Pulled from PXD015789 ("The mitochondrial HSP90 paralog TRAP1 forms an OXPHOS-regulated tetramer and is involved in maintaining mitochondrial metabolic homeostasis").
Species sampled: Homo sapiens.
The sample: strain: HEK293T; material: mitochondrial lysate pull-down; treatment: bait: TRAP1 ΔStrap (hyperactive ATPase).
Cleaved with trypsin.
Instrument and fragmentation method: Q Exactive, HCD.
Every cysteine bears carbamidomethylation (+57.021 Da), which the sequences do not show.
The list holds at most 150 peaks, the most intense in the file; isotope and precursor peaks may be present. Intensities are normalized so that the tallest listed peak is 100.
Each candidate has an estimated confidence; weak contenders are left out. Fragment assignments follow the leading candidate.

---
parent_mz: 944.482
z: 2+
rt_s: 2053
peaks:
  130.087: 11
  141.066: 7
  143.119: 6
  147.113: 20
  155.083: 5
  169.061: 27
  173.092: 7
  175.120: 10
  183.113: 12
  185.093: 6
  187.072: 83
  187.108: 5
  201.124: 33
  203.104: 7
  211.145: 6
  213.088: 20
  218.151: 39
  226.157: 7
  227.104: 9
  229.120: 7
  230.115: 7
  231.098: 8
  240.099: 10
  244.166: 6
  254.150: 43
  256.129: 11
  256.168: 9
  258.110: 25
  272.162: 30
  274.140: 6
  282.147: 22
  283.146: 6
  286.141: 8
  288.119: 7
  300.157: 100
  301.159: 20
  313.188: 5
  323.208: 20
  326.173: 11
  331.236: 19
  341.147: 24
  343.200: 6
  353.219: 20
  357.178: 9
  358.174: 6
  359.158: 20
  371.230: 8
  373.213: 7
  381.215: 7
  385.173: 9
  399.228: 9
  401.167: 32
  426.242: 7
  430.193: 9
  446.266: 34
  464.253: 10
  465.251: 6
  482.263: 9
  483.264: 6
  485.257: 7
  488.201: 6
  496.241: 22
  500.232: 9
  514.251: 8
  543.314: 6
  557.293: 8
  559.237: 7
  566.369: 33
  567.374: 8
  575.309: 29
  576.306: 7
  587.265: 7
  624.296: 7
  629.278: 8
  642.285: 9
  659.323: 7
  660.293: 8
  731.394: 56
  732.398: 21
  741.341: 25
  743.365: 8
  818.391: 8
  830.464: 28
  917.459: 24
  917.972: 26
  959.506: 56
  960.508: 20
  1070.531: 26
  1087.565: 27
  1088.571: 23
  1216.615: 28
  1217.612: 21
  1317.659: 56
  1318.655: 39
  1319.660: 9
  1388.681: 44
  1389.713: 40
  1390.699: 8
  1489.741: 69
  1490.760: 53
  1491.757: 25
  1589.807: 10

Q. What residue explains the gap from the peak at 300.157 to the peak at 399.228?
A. With a residue mass of 99.068, valine (V) matches the gap of 99.071.

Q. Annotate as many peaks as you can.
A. y1 +K (147.113), y2 +A (218.151), y3 +I (331.236), y4 +D (446.266), y5 +E (575.309), y6 +K[Formyl] (731.394), y7 +V (830.464), y8 +E (959.506), y9 +Q (1087.565), y10 +E (1216.615), y11 +T (1317.659), y11++ (659.323), y12 +A (1388.681), y13 +T (1489.741), b2 +EG (187.072), b3 +I (300.157), b4 +V (399.228), y1-NH3 (130.087), y2-NH3 (201.124), y5-H2O (557.293), y9-NH3 (1070.531), b2-H2O (169.061), b3-H2O (282.147), b4-H2O (381.215), b5-H2O (482.263), a3 (272.162), a4 (371.230), int. TA-H2O (155.083), int. TA (173.092), int. TE-CO (203.104), int. TE-H2O (213.088), int. EV (229.120), int. EQ-CO (230.115), int. TE (231.098), int. EQ-H2O (240.099), int. TAT-H2O (256.129), int. VK[Formyl] (256.168), int. EQ (258.110), int. TAT (274.140), int. K[Formyl]E (286.141), int. TEQ-H2O (341.147), int. QEV (357.178), int. TEQ (359.158), int. K[Formyl]ED (401.167), int. ATEQ (430.193), int. TEQE (488.201), int. EVK[Formyl]E (514.251), b3 isotope (301.159), b5-H2O isotope (483.264), y6 isotope (732.398), y8 isotope (960.508), y9 isotope (1088.571), y10 isotope (1217.612), y11 isotope (1318.655), y11 2nd isotope (1319.660)

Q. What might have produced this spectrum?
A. EGIVTATEQEVK[Formyl]EDIAK - 90%